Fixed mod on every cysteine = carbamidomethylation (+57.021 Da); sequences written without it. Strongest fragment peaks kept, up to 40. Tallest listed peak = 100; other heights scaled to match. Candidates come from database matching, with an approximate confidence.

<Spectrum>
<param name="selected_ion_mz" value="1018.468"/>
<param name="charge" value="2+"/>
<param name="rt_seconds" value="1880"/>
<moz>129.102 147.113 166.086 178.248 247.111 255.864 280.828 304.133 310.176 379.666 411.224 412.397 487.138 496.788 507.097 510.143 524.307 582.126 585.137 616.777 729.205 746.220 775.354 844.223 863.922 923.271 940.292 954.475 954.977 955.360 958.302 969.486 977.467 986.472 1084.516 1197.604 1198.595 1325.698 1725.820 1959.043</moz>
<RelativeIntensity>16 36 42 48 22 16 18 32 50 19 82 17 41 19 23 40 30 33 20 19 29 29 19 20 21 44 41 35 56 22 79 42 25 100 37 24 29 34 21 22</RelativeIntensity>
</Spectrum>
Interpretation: VM[Oxidation]GMEM[Oxidation]KLDTQSEITYK
How sure: 65%
Alternatives: VM[Oxidation]GM[Oxidation]EMKLDTQSEITYK (35%)
Too few site-determining ions to place the modification firmly.
Precursor neutral mass: 2034.921 Da
Explained peaks under the best match: 129.102 = y1-H2O, 147.113 = y1, 247.111 = b2, 304.133 = b3, 310.176 = y2, 411.224 = y3, 524.307 = y4, 969.486 = y8, 986.472 = p-CH4SO++, 1084.516 = y9, 1197.604 = y10, 1325.698 = y11

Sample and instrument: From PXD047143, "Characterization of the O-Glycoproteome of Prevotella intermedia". This sample is of Prevotella intermedia ATCC 25611 = DSM 20706 origin. Proteolysis was carried out with trypsin. MS instrument: Orbitrap Fusion Lumos.